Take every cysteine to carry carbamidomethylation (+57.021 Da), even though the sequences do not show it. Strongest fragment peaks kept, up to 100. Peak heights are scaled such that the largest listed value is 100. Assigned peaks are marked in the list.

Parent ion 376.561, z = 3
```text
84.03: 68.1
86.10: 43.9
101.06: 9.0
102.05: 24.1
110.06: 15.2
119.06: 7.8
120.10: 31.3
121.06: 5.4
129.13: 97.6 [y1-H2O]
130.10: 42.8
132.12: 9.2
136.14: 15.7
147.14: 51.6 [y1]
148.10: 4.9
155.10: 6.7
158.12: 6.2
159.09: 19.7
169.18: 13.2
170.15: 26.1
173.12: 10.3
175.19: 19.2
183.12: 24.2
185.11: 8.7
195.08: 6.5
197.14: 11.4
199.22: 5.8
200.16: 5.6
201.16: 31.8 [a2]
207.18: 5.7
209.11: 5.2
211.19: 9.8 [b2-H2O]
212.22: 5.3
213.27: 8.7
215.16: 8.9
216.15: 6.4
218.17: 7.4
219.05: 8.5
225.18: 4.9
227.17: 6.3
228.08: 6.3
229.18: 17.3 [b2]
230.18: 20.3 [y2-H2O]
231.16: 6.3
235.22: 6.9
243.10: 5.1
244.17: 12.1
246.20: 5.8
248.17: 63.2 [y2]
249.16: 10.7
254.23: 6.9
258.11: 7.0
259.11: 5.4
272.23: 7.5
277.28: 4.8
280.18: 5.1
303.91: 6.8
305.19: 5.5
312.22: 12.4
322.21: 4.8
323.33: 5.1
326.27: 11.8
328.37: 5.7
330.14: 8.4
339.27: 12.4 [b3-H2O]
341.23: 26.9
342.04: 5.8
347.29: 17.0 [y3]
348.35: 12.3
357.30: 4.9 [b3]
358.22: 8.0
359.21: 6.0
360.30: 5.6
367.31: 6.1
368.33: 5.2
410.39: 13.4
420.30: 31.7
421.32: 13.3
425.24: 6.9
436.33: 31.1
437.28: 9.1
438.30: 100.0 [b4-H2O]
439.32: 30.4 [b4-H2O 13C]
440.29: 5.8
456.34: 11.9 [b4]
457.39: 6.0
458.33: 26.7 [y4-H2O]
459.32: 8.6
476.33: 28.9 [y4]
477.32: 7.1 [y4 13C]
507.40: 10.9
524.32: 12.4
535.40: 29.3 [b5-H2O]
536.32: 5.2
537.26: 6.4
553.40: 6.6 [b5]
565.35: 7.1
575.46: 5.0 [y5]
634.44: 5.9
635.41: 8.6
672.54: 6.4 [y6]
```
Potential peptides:
  EVKVPVEVTK: almost certain, 99%
PTMs: none; Theoretical neutral mass: 1126.6598 Da; Matched intensity: 39%; Bond coverage: 8 of 9; Taxon: Toxoplasma gondii; Observed mass: 1126.661 Da; Order not shown by the fragments: E1-V2

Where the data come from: The sample comes from Toxoplasma gondii. Digestion enzyme: trypsin. Run on Orbitrap Eclipse. The fragment scans are low resolution (about ±0.5 m/z).